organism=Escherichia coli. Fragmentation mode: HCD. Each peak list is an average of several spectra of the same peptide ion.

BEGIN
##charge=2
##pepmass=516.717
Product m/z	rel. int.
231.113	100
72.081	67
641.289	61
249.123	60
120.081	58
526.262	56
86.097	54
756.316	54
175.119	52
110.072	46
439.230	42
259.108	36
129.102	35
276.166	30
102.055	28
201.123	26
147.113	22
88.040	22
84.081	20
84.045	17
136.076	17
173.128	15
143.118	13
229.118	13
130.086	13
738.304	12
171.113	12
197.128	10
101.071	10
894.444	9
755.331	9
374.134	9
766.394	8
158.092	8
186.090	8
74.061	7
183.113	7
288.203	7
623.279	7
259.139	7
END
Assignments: y1 175.119, y2 276.166, y3 439.230, y4 526.262, y5 641.289, y6 756.316, y1-NH3 158.092, y2-NH3 259.139, y5-H2O 623.279, y6-H2O 738.304, b2-H2O 259.108, b3-H2O 374.134, a1 102.055, a2 249.123, Imm-T 74.061, Imm-E-H2O 84.045, Imm-D 88.040, Imm-F 120.081, Imm-Y 136.076
Top candidate: EFDN[+0.9840]SYTR (very high, 99%)
Share of listed intensity explained: 54%; Bond coverage: 6 of 7; Source protein: FKBP-type peptidyl-prolyl cis-trans isomerase FkpA (fkpA, P45523); Protein positions: 180-187; Protein's organism: Escherichia coli